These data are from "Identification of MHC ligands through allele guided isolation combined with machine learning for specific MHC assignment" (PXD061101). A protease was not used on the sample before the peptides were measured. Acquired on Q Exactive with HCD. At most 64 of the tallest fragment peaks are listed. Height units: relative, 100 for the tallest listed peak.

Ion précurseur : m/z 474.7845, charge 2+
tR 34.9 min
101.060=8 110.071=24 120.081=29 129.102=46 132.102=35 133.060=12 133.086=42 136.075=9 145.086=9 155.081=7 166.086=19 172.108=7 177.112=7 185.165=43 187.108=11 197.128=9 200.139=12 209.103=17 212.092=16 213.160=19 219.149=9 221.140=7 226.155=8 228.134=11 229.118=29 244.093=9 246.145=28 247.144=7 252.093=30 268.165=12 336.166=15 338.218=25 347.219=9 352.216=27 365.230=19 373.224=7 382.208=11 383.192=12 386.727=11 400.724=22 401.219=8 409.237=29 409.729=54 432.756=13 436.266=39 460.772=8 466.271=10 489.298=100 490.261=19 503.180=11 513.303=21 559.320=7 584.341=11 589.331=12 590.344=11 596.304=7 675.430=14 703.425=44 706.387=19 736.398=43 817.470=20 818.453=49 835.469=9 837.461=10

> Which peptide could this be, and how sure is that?
KVHAPGLNL
Reliability: confident
Also possible: none close

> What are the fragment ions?
703.425,b7
436.266,b4
132.102,y1
229.118,y2-NH3
409.237,b8++
246.145,y2
352.216,b7++
110.071,immonium H
400.724,b8-NH3++
513.303,y5
817.470,b8
365.230,b3
675.430,a7
268.165,int. PGL
382.208,int. PGLN
590.344,b6
584.341,y6
228.134,y2-H2O
466.271,parent-NH3++
347.219,b3-H2O